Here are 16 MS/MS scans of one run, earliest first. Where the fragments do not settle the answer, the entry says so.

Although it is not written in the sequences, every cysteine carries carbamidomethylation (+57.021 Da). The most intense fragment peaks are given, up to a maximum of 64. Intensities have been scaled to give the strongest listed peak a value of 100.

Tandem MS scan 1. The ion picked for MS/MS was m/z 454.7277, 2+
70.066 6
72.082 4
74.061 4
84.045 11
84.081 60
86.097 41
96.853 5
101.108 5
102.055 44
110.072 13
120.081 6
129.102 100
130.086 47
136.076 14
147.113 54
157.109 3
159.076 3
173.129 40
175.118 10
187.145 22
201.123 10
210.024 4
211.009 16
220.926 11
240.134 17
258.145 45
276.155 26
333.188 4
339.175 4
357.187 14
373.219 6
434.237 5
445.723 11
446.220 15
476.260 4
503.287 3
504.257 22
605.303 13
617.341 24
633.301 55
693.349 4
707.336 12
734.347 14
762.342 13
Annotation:
84.045 imm(E-H2O)
84.081 imm(K-NH3)
101.108 imm(K)
102.055 imm(E)
120.081 imm(F)
129.102 y1-H2O+
130.086 y1-NH3+
147.113 y1+
258.145 y2-H2O+
276.155 y2+
339.175 b3-H2O+
357.187 b3+
445.723 parent-H2O++
476.260 a4+
504.257 b4+
605.303 a5+
633.301 b5+
734.347 a6+
762.342 b6+
ID: RAEFEEK
ID confidence: 95%
Calculated monoisotopic mass: 907.4399 Da
Backbone bonds with an ion: 4 of 6
From protein: Probable glutathione S-transferase (PA1655, Q9I370)
Protein positions: 123-129
Residues whose order the peaks leave open: R1-E3

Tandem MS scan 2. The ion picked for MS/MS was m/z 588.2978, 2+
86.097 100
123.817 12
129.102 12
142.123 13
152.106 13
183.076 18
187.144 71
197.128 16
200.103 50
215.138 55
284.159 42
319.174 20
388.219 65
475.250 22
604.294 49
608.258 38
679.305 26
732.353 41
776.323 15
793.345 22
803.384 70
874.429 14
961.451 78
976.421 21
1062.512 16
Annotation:
86.097 imm(L/I)
129.102 y1-H2O+
187.144 a2+
197.128 b2-H2O+
200.103 internal AQ
215.138 b2+
284.159 b3-H2O+
388.219 y4+
475.250 y5+
604.294 y6+
732.353 y7+
803.384 y8+
874.429 y9+
961.451 y10+
1062.512 y11+
ID: LTSAAQESPSGK
ID confidence: 99%
Calculated monoisotopic mass: 1174.5830 Da
Backbone bonds with an ion: 8 of 11
From protein: Pyocin protein (PA3866, Q9HXE0)
Protein positions: 535-546
Residues whose order the peaks leave open: P9-K12

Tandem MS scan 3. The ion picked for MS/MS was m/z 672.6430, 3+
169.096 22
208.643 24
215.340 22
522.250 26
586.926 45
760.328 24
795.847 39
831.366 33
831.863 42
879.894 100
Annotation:
169.096 internal PA
586.926 y16+++
760.328 y13++
795.847 y14++
831.366 y15++
831.863 y15++ isotope
879.894 y16++
ID: SGLPAAGSSNNQRDQDENR
ID confidence: 60%
Also possible: none of these (prob. 40%)

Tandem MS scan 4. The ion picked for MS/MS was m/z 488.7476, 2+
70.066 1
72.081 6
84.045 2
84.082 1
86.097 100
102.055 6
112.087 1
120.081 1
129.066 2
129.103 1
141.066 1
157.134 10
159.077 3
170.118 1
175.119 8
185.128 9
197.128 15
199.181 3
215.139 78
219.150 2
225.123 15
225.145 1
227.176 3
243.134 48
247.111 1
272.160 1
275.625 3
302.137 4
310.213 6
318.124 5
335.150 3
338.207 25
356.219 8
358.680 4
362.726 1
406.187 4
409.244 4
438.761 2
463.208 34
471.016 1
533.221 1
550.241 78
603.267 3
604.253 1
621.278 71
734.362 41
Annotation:
84.045 imm(E-H2O)
86.097 imm(L/I)
102.055 a1+
112.087 imm(R-NH3)
129.066 internal GA
141.066 internal AS-H2O
157.134 internal LA-CO
159.077 internal AS
175.119 y1+
185.128 internal LA
199.181 internal LL-CO
215.139 a2+
225.123 b2-H2O+
227.176 internal LL
243.134 b2+
272.160 internal LAS
275.625 y5++
302.137 y6-H2O++
318.124 y2-NH3+
335.150 y2+
338.207 b3-H2O+
356.219 b3+
358.680 y7-H2O++
406.187 y3+
409.244 b4-H2O+
463.208 y4+
550.241 y5+
603.267 y6-H2O+
604.253 y6-NH3+
621.278 y6+
734.362 y7+
ID: ELLASGACR
ID confidence: 99%
Calculated monoisotopic mass: 975.4808 Da
Backbone bonds with an ion: 7 of 8
From protein: Pyochelin synthase PchD (pchD, Q9HWG3)
Protein positions: 152-160
Residues whose order the peaks leave open: E1-L2

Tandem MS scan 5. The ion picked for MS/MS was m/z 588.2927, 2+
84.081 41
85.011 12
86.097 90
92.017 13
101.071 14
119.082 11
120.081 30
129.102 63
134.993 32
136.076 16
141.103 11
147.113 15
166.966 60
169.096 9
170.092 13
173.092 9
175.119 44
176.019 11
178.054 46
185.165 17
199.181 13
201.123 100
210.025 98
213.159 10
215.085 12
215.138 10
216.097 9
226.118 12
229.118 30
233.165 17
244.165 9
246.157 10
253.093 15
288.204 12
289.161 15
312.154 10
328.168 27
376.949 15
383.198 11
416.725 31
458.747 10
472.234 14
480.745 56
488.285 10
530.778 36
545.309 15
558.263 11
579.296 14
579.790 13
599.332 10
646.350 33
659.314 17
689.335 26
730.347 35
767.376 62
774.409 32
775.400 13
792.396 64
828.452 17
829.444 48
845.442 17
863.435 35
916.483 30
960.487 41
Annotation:
86.097 imm(L/I)
120.081 imm(F)
175.119 y1+
216.097 b3+
288.204 y2+
472.234 y8-NH3++
480.745 y8++
792.396 y6+
863.435 y7+
960.487 y8+
ID: GGTPANFNEIR
ID confidence: 98%
Calculated monoisotopic mass: 1174.5731 Da
Backbone bonds with an ion: 5 of 10
Residues whose order the peaks leave open: G1-T3, N6-E9

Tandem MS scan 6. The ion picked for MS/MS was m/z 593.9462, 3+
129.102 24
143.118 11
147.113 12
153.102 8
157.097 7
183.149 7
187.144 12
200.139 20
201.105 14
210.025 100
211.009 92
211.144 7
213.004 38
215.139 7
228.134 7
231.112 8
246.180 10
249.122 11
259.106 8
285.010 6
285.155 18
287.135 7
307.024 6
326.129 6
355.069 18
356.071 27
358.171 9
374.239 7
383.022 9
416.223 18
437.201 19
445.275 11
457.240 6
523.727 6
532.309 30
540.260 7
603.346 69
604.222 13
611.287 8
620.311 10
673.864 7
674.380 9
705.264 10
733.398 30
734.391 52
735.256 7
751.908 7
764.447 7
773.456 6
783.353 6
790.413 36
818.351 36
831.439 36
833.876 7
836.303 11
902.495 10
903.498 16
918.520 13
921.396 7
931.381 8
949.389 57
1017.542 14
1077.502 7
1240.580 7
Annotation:
129.102 y1-H2O+
147.113 y1+
187.144 a2+
215.139 b2+
246.180 y2+
287.135 internal SAQ
326.129 internal GMH
358.171 internal ASAQ
374.239 y3+
416.223 y8++
445.275 y4+
523.727 b9++
532.309 y5+
540.260 b5+
603.346 y6+
734.391 y7+
783.353 y14++
818.351 b7+
831.439 y8+
833.876 y15++
921.396 a8+
931.381 b8-H2O+
949.389 b8+
1077.502 y10+
1240.580 y11+
ID: LTGMHYDMPMASAQVK
ID confidence: 99%
Calculated monoisotopic mass: 1778.8154 Da
Backbone bonds with an ion: 13 of 15
Residues whose order the peaks leave open: G3-H5

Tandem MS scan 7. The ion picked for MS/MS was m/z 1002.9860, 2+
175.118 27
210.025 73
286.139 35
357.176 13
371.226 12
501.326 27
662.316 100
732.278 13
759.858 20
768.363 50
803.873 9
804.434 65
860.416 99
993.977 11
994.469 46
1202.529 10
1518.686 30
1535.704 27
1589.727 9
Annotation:
175.118 y1+
286.139 b3+
357.176 internal GDIA
501.326 y4+
662.316 y11++
732.278 internal PDFEQD
768.363 y13++
803.873 y14++
804.434 y7+
860.416 y15++
993.977 parent-H2O++
994.469 parent-NH3++
1518.686 y13-NH3+
1535.704 y13+
1589.727 y14-NH3+
ID: LGDIAPDFEQDSSEGRIR
ID confidence: 90%
Calculated monoisotopic mass: 2003.9548 Da
Backbone bonds with an ion: 7 of 17
From protein: Probable antioxidant protein (PA3450, Q9HYF6)
Protein positions: 5-22
Residues whose order the peaks leave open: L1-D3, P6-D7, F8-D11, S12-E14, G15-I17

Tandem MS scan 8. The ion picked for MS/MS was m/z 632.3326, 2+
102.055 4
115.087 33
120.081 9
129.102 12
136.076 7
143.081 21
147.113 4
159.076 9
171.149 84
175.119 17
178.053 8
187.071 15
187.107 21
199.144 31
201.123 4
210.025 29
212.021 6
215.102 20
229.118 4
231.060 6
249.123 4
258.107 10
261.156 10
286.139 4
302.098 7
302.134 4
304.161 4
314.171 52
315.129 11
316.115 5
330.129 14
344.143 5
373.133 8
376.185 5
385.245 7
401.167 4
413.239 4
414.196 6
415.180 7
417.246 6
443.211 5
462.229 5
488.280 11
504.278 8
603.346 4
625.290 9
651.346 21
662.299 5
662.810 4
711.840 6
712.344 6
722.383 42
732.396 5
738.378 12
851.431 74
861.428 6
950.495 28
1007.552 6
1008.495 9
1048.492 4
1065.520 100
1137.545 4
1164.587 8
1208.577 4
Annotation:
102.055 imm(E)
136.076 imm(Y)
171.149 a2+
175.119 y1+
187.107 internal VD-CO
199.144 b2+
201.123 internal VE-CO
215.102 internal VD
229.118 internal VE
304.161 y2+
314.171 b3+
344.143 internal DVE
385.245 a4+
413.239 b4+
415.180 internal DVEA
417.246 y3+
443.211 internal VDVE
488.280 y4+
651.346 y5+
722.383 y6+
851.431 y7+
950.495 y8+
1048.492 y9-NH3+
1065.520 y9+
1164.587 y10+
ID: VVDVEAYALER
ID confidence: 99%
Calculated monoisotopic mass: 1262.6507 Da
Backbone bonds with an ion: 10 of 10
From protein: Type IV pilus inner membrane component PilM (pilM, G3XD28)
Protein positions: 167-177
Residues whose order the peaks leave open: none
Probably mixed in: AADDVVDAEFEEVKDNK, 3+, precursor 631.96. Ions: b2+ 143.081, y1+ 147.113, b3+ 258.107, y2+ 261.156, b4+ 373.133, y3+ 376.185, y4+ 504.278, y5+ 603.346, y7+ 861.428, y8+ 1008.495, y9+ 1137.545, y10+ 1208.577

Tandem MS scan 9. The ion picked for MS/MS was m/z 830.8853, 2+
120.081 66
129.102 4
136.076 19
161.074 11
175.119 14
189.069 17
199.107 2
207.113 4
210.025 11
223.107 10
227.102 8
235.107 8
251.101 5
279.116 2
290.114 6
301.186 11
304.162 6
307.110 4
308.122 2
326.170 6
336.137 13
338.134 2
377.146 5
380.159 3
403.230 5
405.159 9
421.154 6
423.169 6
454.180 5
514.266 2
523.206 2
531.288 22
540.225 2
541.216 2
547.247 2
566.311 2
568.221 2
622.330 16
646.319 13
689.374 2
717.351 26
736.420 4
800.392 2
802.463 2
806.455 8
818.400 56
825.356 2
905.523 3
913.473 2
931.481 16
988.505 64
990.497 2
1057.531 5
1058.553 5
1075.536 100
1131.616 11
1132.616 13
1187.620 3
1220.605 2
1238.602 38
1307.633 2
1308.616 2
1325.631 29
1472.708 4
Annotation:
120.081 imm(F)
136.076 imm(Y)
161.074 a2+
175.119 y1+
189.069 b2+
207.113 internal FS-CO
235.107 internal FS
279.116 internal MF
290.114 internal YSG-H2O
304.162 y2+
308.122 internal YSG
336.137 b3+
338.134 internal SYS
403.230 y3+
405.159 b4-H2O+
423.169 b4+
514.266 y4-NH3+
531.288 y4+
568.221 b5-H2O+
646.319 y5+
717.351 y6+
800.392 y7-H2O+
818.400 y7+
825.356 b8-H2O+
913.473 y8-H2O+
931.481 y8+
988.505 y9+
1057.531 y10-H2O+
1075.536 y10+
1238.602 y11+
1307.633 y12-H2O+
1308.616 y12-NH3+
1325.631 y12+
1472.708 y13+
ID: GMFSYSGLTADQVER
ID confidence: 99%
Calculated monoisotopic mass: 1659.7563 Da
Backbone bonds with an ion: 13 of 14
From protein: Aspartate aminotransferase (aspC, P72173)
Protein positions: 348-362
Residues whose order the peaks leave open: G1-M2
Probably mixed in: YSDNGTSVSSVNFPEVALPSHPGK, 3+, precursor 830.40. Ions: b2+ 251.101, y3+ 301.186, y6+ 622.330, y8+ 806.455, y9+ 905.523, y11+ 1131.616

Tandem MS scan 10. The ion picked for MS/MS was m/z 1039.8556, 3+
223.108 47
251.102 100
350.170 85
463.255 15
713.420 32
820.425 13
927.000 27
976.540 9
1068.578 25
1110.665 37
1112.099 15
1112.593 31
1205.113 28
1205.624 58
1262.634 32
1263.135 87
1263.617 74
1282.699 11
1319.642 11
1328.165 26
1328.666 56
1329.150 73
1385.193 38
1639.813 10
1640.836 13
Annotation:
223.108 a2+
251.102 b2+
350.170 b3+
463.255 b4+
713.420 y7+
820.425 y15++
1068.578 y20++
1110.665 y10+
1112.099 y21++
1112.593 y21++ isotope
1205.113 y23++
1205.624 y23++ isotope
1262.634 y24++
1263.135 y24++ isotope
1282.699 y12+
1319.642 y25-NH3++
1328.165 y25++
1328.666 y25++ isotope
ID: SYVLMDGESGQVLVENNGDQRLPPASLTK
ID confidence: 90%
Calculated monoisotopic mass: 3116.5448 Da
Backbone bonds with an ion: 11 of 28
From protein: serine-type D-Ala-D-Ala carboxypeptidase (dacC, G3XD74)
Protein positions: 39-67
Residues whose order the peaks leave open: S1-Y2, G7-E8, G10-V14, E15-N17, G18-D19, Q20-L22, P23-K29

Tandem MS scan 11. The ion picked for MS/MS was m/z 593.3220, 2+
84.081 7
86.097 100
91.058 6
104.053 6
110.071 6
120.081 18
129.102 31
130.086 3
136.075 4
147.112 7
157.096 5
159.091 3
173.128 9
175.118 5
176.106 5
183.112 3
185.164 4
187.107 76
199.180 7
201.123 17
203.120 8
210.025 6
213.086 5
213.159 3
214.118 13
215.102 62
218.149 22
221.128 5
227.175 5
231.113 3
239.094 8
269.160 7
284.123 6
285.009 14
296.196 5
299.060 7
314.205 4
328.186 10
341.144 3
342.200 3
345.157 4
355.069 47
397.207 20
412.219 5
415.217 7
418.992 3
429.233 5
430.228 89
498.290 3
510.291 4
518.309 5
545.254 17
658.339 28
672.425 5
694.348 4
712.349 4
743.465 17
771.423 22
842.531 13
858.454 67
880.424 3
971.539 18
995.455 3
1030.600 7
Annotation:
84.081 imm(K-NH3)
86.097 imm(L/I)
129.102 y1-H2O+
130.086 y1-NH3+
147.112 y1+
185.164 internal VI-CO
187.107 a2+
199.180 internal LL-CO
201.123 y2-NH3+
213.086 internal DP
213.159 internal VI
215.102 b2+
218.149 y2+
227.175 internal LL
284.123 internal PDA
296.196 internal ISL-H2O
314.205 internal ISL
328.186 b3+
342.200 internal LLD
397.207 b4-H2O+
412.219 y4-H2O+
415.217 b4+
429.233 internal SLLD
430.228 y4+
510.291 b5-H2O+
545.254 y5+
658.339 y6+
771.423 y7+
858.454 y8+
971.539 y9+
ID: DVISLLDPDAK
ID confidence: 99%
Calculated monoisotopic mass: 1184.6289 Da
Backbone bonds with an ion: 8 of 10
From protein: MvaT (mvaT, Q9HW86)
Protein positions: 53-63
Residues whose order the peaks leave open: D1-V2, P8-D9
Probably mixed in: GVGMVAALELVK, 2+, precursor 593.85. Ions: b2+ 157.096, b3+ 214.118, b4+ 345.157, y6+ 672.425, y7+ 743.465, y8+ 842.531, y10+ 1030.600

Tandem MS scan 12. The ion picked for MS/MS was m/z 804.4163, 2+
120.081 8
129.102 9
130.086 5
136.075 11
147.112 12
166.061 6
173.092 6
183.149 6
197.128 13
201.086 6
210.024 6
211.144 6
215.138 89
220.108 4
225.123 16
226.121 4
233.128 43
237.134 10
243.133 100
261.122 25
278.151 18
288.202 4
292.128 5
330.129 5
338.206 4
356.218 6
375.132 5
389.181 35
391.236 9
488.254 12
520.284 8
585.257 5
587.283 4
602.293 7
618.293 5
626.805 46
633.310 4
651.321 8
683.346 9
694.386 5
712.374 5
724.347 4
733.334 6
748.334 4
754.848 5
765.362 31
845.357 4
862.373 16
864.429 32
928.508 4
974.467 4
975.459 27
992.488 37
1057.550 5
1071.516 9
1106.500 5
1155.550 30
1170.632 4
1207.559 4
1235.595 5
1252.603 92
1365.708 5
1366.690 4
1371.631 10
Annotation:
129.102 y1-H2O+
130.086 y1-NH3+
136.075 imm(Y)
147.112 y1+
183.149 internal LP-CO
211.144 internal LP
215.138 a2+
225.123 b2-H2O+
233.128 internal PY-CO
243.133 b2+
261.122 internal PY
278.151 y2+
292.128 internal YQ
338.206 b3-H2O+
356.218 b3+
375.132 internal NME
389.181 internal PYQ
391.236 y3+
602.293 internal PYQVN
618.293 y10-NH3++
626.805 y10++
633.310 y5-H2O+
651.321 y5+
683.346 y11++
733.334 internal PYQVNM
748.334 y6-NH3+
765.362 y6+
864.429 y7+
975.459 y8-NH3+
992.488 y8+
1071.516 b9-NH3+
1155.550 y9+
1252.603 y10+
ID: ELLPYQVNMEIMK
ID confidence: 99%
Calculated monoisotopic mass: 1606.8099 Da
Backbone bonds with an ion: 10 of 12
From protein: Ornithine carbamoyltransferase, catabolic (arcB, P08308)
Protein positions: 250-262
Residues whose order the peaks leave open: E1-L2, M9-E10

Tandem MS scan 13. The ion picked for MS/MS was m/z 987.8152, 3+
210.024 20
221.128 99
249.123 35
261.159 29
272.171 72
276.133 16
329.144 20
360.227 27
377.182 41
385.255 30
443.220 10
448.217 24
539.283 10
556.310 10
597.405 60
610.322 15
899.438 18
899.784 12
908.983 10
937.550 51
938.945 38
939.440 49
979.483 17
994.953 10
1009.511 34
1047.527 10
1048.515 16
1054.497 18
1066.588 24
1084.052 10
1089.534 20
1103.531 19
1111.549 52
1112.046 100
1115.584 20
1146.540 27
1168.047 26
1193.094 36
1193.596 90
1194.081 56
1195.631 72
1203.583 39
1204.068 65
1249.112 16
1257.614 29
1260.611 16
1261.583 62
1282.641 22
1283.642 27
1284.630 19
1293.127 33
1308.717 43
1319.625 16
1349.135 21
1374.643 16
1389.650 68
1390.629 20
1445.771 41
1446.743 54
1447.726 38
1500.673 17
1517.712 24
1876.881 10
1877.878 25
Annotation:
221.128 a2+
249.123 b2+
272.171 y2+
329.144 internal QAE
377.182 b3+
385.255 y3+
448.217 b4+
597.405 y5+
937.550 y9+
1009.511 y18++
1066.588 y10+
1111.549 y20++
1112.046 y20++ isotope
1193.094 y21++
1193.596 y21++ isotope
1195.631 y11+
1257.614 y22++
1293.127 y23++
1308.717 y12+
1445.771 y13+
ID: TFQAEYGFSDEQLHIEEGPADVLIPR
ID confidence: 99%
Calculated monoisotopic mass: 2960.4192 Da
Backbone bonds with an ion: 14 of 25
From protein: UspA domain-containing protein (PA1789, Q9I2V3)
Protein positions: 203-228
Residues whose order the peaks leave open: T1-F2, G7-F8, S9-L13, G18-D21, V22-L23, P25-R26

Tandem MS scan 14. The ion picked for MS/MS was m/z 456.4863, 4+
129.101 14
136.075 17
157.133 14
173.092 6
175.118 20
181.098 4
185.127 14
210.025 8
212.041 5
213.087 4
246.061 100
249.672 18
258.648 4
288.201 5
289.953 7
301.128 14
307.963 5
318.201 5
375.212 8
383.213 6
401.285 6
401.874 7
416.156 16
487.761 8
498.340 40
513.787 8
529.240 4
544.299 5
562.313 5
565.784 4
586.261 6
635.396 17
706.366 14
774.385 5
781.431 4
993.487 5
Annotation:
136.075 imm(Y)
175.118 y1+
213.087 internal PD
249.672 y4++
288.201 y2+
301.128 b2+
318.201 y5++
375.212 y9+++
401.285 y3+
416.156 b3+
498.340 y4+
513.787 y8++
529.240 b4+
562.313 y9++
586.261 b5+
635.396 y5+
ID: YHDLGNPDYLHPLLR
ID confidence: 99%
Calculated monoisotopic mass: 1821.9162 Da
Backbone bonds with an ion: 11 of 14
From protein: Acyl-coenzyme A dehydrogenase (PA2815, Q9I028)
Protein positions: 635-649
Residues whose order the peaks leave open: Y1-H2, D8-L10

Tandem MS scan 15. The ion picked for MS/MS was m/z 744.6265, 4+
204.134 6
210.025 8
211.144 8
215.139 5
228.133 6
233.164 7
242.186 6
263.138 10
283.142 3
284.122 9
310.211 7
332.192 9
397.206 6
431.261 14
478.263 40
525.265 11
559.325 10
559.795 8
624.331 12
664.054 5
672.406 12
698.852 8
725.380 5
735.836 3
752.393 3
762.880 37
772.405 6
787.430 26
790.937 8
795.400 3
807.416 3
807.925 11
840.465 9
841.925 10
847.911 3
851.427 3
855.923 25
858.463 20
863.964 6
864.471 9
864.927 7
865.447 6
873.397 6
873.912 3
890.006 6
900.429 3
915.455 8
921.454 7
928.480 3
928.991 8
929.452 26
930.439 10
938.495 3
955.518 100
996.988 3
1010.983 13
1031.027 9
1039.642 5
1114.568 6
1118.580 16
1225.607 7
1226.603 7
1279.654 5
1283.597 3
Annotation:
204.134 y2+
228.133 internal QV
242.186 b2+
283.142 internal PGQ
284.122 internal PAD
332.192 y3+
397.206 internal PADL
431.261 y4+
478.263 y9++
525.265 internal PADLQ
559.795 y10++
624.331 internal PADLQV
672.406 y6+
698.852 b12++
762.880 b13++
787.430 y7+
795.400 b7+
855.923 b14++
858.463 y8+
929.452 b15++
938.495 y9-NH3+
955.518 y9+
1010.983 b16++
1114.568 b9+
1118.580 y10+
ID: IKDYGFAYRPGQQWFYPADLQVQGK
ID confidence: 99%
Calculated monoisotopic mass: 2974.4766 Da
Backbone bonds with an ion: 14 of 24
From protein: phosphoribosylglycinamide formyltransferase 1 (pvdF, Q9I184)
Protein positions: 73-97
Residues whose order the peaks leave open: I1-K2, D3-A7, Y8-R9, P10-Q12, L20-Q21, G24-K25

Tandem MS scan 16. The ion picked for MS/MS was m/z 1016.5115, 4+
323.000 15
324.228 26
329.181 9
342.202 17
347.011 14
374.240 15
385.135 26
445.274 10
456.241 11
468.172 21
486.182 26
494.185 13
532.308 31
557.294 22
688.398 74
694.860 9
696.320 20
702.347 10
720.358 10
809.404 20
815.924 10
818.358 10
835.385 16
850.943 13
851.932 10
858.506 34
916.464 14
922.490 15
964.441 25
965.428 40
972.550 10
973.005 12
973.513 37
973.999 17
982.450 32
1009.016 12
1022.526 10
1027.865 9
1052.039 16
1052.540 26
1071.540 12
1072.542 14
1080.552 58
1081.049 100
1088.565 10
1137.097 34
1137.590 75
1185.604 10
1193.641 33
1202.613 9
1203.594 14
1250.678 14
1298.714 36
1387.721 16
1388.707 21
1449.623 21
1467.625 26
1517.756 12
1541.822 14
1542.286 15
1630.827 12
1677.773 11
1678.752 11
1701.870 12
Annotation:
324.228 internal PII
329.181 internal LNT
342.202 b3+
374.240 y3+
385.135 internal PGDD
445.274 y4+
456.241 b4+
486.182 internal PGDDT
494.185 internal NTYD
532.308 y5+
557.294 b5+
688.398 y7+
702.347 b6-H2O+
720.358 b6+
818.358 b7-NH3+
835.385 b7+
850.943 y17++
858.506 y9+
916.464 y18++
964.441 b8-H2O+
965.428 b8-NH3+
972.550 y10+
973.005 y19++
982.450 b8+
1027.865 y31+++
1052.039 y21++
1052.540 y21++ isotope
1071.540 y22-H2O++
1080.552 y22++
1081.049 y22++ isotope
1137.097 y23++
1137.590 y23++ isotope
1193.641 y24++
1202.613 y12+
1298.714 y26++
1387.721 y14+
1449.623 b13-H2O+
1467.625 b13+
1677.773 b15+
ID: DLLNTYDFPGDDTPIIIGSALMALEGKDDNGIGVSAVQK
ID confidence: 99%
Calculated monoisotopic mass: 4062.0143 Da
Backbone bonds with an ion: 22 of 38
From protein: Elongation factor Tu (tufA, P09591)
Protein positions: 156-194
Residues whose order the peaks leave open: D1-L3, P9-T13, P14-I15, S19-A20, A23-E25, G26-K27, G31-I32, G33-V34, V37-K39

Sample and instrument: The origin of the sample is Pseudomonas aeruginosa PAO1. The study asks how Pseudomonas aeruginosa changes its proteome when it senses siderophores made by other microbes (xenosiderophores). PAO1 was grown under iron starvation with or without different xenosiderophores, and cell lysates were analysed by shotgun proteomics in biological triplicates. Cells lysed by sonication; protein precipitated with ammonium acetate in methanol, reduced, alkylated and digested with trypsin; nanoLC-MS/MS on an EASY-nLC 1000 with a Q Exactive Plus, label-free shotgun proteomics. Sample conditions: strain: PAO1; material: cell lysate; medium: iron-starvation medium. Proteins were cut into peptides with trypsin.